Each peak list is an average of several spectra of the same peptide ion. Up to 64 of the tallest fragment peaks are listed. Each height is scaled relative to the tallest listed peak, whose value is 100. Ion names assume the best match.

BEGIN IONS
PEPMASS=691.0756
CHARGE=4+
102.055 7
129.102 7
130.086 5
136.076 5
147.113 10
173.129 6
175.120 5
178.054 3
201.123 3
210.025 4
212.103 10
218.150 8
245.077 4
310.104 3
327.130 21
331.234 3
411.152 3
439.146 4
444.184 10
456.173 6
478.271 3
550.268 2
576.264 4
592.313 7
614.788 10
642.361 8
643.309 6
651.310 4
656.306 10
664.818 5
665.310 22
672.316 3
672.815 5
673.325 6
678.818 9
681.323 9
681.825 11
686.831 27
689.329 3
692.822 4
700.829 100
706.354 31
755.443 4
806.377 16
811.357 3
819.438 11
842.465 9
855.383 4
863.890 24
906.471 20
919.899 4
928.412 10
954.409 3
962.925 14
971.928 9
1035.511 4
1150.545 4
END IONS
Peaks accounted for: 147.113 = y1, 218.150 = y2, 331.234 = y3, 478.271 = y4, 592.313 = y5, 706.354 = y6, 819.438 = y7, 906.471 = y8, 1035.511 = y9, 1150.545 = y10, 681.323 = y12++, 444.184 = b4, 550.268 = b10++, 614.788 = b11++, 665.310 = b12++, 700.829 = b13++, 806.377 = b15++, 863.890 = b16++, 576.264 = b16+++, 928.412 = b17++, 971.928 = b18++, 129.102 = y1-H2O, 130.086 = y1-NH3, 201.123 = y2-NH3, 642.361 = y6-CH4SO, 689.329 = y6-NH3, 755.443 = y7-CH4SO, 842.465 = y8-CH4SO, 672.316 = y12-H2O++, 672.815 = y12-NH3++, 656.306 = b12-H2O++, 855.383 = b16-NH3++, 919.899 = b17-NH3++, 962.925 = b18-H2O++, 212.103 = internal PN, 245.077 = internal DE, 327.130 = internal PND, 456.173 = internal PNDE, 102.055 = imm(E), 673.325 = y12-NH3++ isotope, 681.825 = y12++ isotope
Call: DRGDLRQSNGETAPNDESINNM[Oxidation]LAK - 99%
Chemical formula: C109H181N37O45S | Theoretical neutral mass: 2760.2733 Da | Explained intensity: 83%

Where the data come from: Biological source: Escherichia coli. The spectra were recorded with HCD fragmentation.